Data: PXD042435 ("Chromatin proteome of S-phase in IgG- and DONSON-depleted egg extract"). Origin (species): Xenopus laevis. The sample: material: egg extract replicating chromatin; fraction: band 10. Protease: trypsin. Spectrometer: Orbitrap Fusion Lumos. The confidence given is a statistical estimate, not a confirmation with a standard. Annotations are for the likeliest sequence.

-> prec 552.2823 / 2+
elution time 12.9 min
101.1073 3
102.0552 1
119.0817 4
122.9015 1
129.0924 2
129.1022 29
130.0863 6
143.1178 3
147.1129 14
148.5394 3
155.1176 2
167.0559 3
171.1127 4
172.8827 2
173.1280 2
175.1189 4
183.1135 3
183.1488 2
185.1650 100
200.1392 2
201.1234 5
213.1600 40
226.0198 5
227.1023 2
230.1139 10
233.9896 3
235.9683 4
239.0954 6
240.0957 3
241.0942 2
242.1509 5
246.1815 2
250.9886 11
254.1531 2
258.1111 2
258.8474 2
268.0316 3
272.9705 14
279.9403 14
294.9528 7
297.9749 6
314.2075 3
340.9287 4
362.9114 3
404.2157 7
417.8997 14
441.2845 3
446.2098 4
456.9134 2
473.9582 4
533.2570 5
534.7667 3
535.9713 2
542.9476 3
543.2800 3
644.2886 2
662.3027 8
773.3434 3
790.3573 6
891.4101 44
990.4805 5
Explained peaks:
- 147.1129: y1
- 404.2157: y4
- 533.2570: y5
- 662.3027: y6
- 790.3573: y7
- 891.4101: y8
- 446.2098: y8^2
- 990.4805: y9
- 213.1600: b2
- 314.2075: b3
- 129.1022: y1-18
- 130.0863: y1-17
- 644.2886: y6-18
- 773.3434: y7-17
- 185.1650: a2
- 543.2800: p-18^2
- 173.1280: VT-28 internal
- 183.1135: VT-18 internal
- 201.1234: VT internal
- 230.1139: TQ internal
- 258.1111: QE internal
- 101.1073: imm K
- 102.0552: imm E
Call: IVTQEEGAEK
Confidence: 99%
PTMs: none | Monoisotopic mass: 1102.5506 Da | Mass error: -0.5 ppm | Bond coverage: 7 of 9 | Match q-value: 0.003 | Neutral mass: 1102.550 Da | Residues the ladder does not order: G7-E9